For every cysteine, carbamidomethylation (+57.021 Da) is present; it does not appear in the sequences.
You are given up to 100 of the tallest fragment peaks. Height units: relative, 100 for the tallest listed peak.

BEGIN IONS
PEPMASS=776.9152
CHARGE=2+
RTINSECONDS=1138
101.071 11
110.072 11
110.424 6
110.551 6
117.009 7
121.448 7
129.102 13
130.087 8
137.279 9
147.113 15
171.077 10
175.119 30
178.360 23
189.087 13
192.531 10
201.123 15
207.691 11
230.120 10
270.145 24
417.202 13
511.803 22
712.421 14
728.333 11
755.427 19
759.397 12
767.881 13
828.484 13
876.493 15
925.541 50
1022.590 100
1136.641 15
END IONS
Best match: TSVENPPPETQILK (90%)
PTMs: none
Monoisotopic mass: 1551.8144 Da
From protein: Fibrous sheath-interacting protein 2 (FSIP2, Q5CZC0)
Residues: 1667-1680
Protein's organism: Homo sapiens
Residues the ladder does not order: T1-S2, V3-E4, P8-L13
Assigned peaks:
* 1022.59 = y9
* 925.54 = y8
* 270.15 = b3-H2O
* 511.80 = y9++
* 1136.64 = y10
* 147.11 = y1
* 129.10 = y1-H2O
* 828.48 = y7
* 417.20 = b4
* 189.09 = b2
* 101.07 = imm Q
* 171.08 = b2-H2O
* 130.09 = y1-NH3

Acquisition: Biological source: Homo sapiens. Sample details: material: sperm; extract: acid-extracted protamines, gel bands of protamine 1 and 2. For digestion, trypsin was used. Acquisition was done on Orbitrap Fusion Lumos.